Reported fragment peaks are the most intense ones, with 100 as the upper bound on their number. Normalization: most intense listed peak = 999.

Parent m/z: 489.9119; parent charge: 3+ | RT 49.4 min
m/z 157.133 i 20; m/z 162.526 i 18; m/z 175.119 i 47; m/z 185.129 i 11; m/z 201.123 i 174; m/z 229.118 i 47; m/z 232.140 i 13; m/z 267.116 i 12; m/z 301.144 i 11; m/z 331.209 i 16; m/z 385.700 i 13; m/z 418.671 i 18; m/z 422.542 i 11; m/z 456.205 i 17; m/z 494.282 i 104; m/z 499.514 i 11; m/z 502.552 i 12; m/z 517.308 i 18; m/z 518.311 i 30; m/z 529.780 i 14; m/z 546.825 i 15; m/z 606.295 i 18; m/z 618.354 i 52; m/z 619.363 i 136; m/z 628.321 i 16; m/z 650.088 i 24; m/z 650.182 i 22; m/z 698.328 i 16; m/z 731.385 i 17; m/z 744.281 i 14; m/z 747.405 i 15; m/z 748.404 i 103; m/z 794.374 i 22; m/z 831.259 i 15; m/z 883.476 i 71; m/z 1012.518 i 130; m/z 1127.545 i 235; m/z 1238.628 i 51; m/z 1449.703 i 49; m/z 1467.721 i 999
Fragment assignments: 175.12 y1; 385.70 y5²⁺; 456.21 b4; 494.28 y3; 606.30 y4-NH3; 628.32 y9²⁺; 698.33 b6; 883.48 y6; 1012.52 y7; 1127.55 y8; 1467.72 parent
Best match: [Gln->pyro-Glu]-QTKDELFEYRR
Estimated probability: 0.99
Other candidates: none
Modified residues: cyclisation to pyroglutamate on the N-terminus
Error: -1.0 ppm
Share of listed intensity explained: 63%
Bonds covered: 7 of 10
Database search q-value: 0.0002

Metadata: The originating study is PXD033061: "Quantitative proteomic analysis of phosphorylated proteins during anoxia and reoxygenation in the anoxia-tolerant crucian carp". Origin (species): Carassius carassius. Experimental condition: material: brain; extract: phosphopeptides (TiO2 enrichment). Cleavage enzyme: trypsin. MS instrument: Q Exactive.